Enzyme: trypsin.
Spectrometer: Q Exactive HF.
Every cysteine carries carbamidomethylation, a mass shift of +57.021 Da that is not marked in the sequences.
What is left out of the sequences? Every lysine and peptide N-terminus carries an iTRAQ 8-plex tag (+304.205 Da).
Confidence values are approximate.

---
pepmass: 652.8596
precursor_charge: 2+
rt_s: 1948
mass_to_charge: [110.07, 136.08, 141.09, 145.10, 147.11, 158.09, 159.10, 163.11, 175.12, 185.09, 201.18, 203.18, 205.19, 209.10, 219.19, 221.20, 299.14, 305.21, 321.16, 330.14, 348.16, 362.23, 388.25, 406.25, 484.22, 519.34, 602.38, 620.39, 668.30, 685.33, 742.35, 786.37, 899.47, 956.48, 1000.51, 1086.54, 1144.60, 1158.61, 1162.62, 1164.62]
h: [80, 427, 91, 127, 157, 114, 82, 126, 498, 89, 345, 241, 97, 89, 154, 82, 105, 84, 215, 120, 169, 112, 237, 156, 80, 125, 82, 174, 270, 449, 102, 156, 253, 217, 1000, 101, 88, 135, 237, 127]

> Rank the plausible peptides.
TLTPSYYR
Est. probability: 98%

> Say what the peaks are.
  136.08 imm. Y
  158.09 y1-NH3+
  175.12 y1+
  305.21 intact tag
  321.16 y2-NH3+
  330.14 internal-PSY-H2O
  348.16 internal-PSY
  406.25 b1+
  484.22 y3-NH3+
  519.34 b2+
  602.38 b3-H2O+
  620.39 b3+
  668.30 y5-NH3+
  685.33 y5+
  786.37 y6+
  899.47 y7+